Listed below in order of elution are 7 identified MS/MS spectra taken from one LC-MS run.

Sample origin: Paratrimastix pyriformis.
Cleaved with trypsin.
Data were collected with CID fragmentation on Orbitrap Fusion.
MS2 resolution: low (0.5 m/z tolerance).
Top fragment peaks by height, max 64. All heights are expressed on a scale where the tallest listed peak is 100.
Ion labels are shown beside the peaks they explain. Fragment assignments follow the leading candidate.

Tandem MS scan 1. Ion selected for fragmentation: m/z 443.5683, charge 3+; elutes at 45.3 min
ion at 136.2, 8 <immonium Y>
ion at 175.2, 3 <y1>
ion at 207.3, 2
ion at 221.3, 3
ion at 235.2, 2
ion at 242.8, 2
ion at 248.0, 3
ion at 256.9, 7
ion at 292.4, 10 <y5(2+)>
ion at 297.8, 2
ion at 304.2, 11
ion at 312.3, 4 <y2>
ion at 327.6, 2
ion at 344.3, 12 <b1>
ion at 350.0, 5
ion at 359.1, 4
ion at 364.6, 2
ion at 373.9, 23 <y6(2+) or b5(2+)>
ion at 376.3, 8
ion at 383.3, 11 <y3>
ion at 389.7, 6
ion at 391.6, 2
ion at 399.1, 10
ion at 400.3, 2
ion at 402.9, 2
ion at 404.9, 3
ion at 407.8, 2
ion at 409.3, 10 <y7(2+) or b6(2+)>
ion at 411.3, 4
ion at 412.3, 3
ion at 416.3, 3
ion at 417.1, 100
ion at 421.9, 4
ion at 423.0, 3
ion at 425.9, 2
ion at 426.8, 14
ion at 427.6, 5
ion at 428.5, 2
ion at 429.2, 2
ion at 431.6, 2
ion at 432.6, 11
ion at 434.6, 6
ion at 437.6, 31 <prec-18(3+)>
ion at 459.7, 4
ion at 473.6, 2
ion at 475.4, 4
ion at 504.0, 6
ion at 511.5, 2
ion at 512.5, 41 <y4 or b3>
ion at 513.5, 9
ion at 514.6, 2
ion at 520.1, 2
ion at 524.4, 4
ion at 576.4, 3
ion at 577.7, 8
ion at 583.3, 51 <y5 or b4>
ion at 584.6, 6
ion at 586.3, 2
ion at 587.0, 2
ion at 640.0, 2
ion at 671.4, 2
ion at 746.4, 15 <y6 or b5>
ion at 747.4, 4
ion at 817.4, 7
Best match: (+229.16)-NPAAYAEAHR (confident, 99%)
Mods: a TMT 6/10/11-plex tag on the N-terminus
Monoisotopic mass: 1327.6836 Da
Precursor mass error: -0.4 ppm
Backbone bonds with an ion: 5 of 9
From protein: Mon2 C-terminal domain-containing protein (PAPYR_3812, A0ABQ8UMP9)
Protein positions: 476-485

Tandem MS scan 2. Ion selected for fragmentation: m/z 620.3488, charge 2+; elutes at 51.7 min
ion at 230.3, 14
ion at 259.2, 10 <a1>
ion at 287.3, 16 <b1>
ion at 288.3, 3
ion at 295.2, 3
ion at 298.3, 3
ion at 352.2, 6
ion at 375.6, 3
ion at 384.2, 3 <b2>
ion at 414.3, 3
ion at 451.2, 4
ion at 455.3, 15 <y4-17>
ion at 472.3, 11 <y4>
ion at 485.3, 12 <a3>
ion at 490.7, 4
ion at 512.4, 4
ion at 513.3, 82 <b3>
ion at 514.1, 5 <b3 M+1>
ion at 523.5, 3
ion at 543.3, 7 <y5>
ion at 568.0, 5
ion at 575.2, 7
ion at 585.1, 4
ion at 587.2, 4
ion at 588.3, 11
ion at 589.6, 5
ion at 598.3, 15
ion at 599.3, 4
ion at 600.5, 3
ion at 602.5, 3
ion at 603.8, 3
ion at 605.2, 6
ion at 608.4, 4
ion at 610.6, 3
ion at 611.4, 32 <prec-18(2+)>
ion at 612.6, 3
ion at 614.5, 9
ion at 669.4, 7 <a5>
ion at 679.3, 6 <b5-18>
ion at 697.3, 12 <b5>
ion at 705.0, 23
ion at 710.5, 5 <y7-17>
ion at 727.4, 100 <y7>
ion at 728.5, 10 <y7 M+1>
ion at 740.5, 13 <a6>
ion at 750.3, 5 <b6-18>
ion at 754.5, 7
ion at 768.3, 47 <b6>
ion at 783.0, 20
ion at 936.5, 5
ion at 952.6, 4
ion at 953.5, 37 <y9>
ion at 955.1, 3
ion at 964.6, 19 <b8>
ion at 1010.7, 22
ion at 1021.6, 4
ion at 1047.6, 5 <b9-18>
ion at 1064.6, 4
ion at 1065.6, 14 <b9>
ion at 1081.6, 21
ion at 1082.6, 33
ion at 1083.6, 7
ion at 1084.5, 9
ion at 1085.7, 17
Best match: (+229.16)-GPEPSAPVTR (confident, 99%)
Mods: a TMT 6/10/11-plex tag on the N-terminus
Monoisotopic mass: 1238.6822 Da
Precursor mass error: +0.7 ppm
Backbone bonds with an ion: 7 of 9
From protein: Uncharacterized protein (PAPYR_7329, A0ABQ8UD91)
Protein positions: 304-313

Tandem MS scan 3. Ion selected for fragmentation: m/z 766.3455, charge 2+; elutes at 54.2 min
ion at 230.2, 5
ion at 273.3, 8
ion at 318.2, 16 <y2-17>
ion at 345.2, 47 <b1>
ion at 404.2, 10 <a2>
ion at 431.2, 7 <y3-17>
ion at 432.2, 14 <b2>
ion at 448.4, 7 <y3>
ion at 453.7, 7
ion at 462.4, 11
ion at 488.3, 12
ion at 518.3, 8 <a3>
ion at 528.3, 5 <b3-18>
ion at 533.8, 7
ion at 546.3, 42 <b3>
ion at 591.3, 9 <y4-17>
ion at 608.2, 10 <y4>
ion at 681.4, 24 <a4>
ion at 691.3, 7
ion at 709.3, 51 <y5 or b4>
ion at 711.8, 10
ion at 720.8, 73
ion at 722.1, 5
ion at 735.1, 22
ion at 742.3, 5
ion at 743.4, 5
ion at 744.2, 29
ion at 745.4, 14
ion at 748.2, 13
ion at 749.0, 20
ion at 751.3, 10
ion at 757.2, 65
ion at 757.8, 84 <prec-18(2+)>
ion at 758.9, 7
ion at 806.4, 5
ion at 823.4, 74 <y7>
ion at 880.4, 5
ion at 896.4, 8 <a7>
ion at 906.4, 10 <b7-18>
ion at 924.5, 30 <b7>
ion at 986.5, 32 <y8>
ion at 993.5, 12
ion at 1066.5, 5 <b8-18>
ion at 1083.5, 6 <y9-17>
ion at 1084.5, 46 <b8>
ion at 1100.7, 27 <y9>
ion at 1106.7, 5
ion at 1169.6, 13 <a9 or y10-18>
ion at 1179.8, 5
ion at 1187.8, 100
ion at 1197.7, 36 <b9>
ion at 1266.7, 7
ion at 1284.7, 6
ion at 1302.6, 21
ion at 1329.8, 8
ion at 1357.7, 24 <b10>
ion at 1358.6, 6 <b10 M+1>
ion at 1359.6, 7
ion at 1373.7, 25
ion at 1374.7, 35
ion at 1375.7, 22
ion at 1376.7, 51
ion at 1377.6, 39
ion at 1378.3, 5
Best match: (+229.16)-DSNYGGTC(+57.02)IC(+57.02)R (confident, 99%)
Mods: a TMT 6/10/11-plex tag on the N-terminus, carbamidomethylation on C8 and carbamidomethylation on C10
Monoisotopic mass: 1530.6758 Da
Precursor mass error: +0.4 ppm
Backbone bonds with an ion: 8 of 10
From protein: G10 protein (PAPYR_7700, A0ABQ8UCG4)
Protein positions: 110-120

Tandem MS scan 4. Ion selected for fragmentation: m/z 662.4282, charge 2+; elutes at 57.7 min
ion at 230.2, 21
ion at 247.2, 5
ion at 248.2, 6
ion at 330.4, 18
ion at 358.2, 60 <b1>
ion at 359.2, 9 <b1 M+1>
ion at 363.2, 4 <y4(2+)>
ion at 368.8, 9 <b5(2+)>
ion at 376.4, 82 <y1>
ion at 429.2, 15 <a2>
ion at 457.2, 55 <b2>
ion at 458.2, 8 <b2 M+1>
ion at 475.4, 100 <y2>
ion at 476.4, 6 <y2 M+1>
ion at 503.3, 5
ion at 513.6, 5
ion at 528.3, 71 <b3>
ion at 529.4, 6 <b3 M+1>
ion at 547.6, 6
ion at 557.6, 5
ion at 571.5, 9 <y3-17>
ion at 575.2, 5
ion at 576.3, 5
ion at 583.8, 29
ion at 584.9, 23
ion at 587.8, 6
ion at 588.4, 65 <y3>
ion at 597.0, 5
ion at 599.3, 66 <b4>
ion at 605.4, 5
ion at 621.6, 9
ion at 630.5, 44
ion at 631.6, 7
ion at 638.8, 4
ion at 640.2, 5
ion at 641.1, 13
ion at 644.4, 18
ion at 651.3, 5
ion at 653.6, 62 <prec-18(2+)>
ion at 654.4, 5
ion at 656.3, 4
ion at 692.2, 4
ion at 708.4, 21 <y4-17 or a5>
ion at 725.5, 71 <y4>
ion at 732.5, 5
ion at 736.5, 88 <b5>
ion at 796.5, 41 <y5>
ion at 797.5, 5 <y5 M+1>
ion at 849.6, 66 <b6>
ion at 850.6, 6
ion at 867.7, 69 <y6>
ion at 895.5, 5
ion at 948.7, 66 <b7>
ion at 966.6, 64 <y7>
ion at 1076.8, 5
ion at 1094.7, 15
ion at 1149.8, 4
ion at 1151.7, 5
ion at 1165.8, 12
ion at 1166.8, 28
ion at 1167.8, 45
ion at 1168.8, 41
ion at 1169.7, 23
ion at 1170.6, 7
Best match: (+229.16)-QVAAHIVK(+229.16) (confident, 99%)
Mods: a TMT 6/10/11-plex tag on the N-terminus and a TMT 6/10/11-plex tag on K8
Monoisotopic mass: 1322.8440 Da
Precursor mass error: -1.6 ppm
Backbone bonds with an ion: 7 of 7

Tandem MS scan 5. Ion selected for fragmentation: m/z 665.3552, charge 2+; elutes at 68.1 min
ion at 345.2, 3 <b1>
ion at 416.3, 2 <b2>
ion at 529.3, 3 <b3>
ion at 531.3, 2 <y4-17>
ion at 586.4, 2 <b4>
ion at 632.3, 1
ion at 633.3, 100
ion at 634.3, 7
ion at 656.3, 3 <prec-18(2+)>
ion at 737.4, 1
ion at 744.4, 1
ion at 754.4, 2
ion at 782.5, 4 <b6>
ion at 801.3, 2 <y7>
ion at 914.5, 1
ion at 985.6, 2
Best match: (+229.16)-DAIGPVPM(+15.99)ER (probable, 90%)
Mods: a TMT 6/10/11-plex tag on the N-terminus and oxidation on M8
Monoisotopic mass: 1328.6961 Da
Precursor mass error: -0.2 ppm
Backbone bonds with an ion: 5 of 9
From protein: Narbonolide/10-deoxymethynolide synthase PikA1 (PAPYR_8948, A0ABQ8U9J5)
Protein positions: 9310-9319

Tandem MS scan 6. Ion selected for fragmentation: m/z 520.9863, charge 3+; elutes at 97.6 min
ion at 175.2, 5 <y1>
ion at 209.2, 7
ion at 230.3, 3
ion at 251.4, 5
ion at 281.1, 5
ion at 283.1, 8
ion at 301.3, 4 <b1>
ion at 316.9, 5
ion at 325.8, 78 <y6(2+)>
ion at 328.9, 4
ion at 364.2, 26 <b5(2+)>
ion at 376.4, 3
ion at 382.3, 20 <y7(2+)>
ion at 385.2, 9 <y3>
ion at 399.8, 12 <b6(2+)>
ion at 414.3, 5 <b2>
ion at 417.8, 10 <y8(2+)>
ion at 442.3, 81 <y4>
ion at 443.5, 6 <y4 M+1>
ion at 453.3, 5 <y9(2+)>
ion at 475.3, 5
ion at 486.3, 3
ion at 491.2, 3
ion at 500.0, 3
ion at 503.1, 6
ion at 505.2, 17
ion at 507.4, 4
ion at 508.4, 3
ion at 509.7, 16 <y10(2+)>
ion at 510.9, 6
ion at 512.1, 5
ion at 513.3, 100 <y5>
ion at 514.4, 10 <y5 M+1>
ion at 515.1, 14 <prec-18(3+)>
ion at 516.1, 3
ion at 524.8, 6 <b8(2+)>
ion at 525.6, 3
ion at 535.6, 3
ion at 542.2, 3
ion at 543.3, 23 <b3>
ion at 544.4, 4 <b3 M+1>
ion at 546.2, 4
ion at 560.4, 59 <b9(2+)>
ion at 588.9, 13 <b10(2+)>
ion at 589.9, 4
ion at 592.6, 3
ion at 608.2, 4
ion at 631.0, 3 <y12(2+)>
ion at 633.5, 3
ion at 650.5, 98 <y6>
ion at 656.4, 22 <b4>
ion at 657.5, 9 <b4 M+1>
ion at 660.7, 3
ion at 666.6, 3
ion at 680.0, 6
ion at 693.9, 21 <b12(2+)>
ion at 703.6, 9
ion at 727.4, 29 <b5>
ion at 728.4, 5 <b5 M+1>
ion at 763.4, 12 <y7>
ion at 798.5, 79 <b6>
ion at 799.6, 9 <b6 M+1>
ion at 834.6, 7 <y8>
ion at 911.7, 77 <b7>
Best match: (+229.16)-AIELAAIHAGPLR (confident, 99%)
Mods: a TMT 6/10/11-plex tag on the N-terminus
Monoisotopic mass: 1559.9351 Da
Precursor mass error: +1.3 ppm
Backbone bonds with an ion: 11 of 12
From protein: E3 ubiquitin-protein ligase listerin (PAPYR_2249, A0ABQ8UU07)
Protein positions: 1050-1062

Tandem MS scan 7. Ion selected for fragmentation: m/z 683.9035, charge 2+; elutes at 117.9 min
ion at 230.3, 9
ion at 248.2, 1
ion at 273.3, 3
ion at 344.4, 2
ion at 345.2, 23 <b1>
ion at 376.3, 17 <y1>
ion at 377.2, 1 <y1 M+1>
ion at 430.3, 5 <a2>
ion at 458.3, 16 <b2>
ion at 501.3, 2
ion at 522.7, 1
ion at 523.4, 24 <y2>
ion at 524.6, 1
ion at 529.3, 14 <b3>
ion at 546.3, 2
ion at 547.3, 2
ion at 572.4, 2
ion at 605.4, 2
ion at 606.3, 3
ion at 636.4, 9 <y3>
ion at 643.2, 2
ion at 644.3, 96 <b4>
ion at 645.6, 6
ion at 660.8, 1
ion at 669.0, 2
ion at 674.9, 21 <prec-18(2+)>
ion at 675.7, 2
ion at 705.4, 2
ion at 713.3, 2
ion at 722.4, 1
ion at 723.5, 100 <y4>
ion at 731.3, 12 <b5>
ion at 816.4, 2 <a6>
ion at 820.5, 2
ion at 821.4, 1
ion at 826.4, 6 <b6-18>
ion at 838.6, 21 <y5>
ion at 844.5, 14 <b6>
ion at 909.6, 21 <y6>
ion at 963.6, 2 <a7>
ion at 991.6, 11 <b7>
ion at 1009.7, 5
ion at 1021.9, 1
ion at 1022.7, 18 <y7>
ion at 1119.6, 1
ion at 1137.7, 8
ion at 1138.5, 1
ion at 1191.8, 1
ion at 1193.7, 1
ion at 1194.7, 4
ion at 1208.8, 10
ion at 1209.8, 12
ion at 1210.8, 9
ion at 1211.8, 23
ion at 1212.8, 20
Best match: (+229.16)-DLADSLFK(+229.16) (confident, 99%)
Mods: a TMT 6/10/11-plex tag on the N-terminus and a TMT 6/10/11-plex tag on K8
Monoisotopic mass: 1365.7910 Da
Precursor mass error: +1.1 ppm
Backbone bonds with an ion: 7 of 7
From protein: Cullin 1 (PAPYR_2292, A0ABQ8UQZ9)
Protein positions: 184-191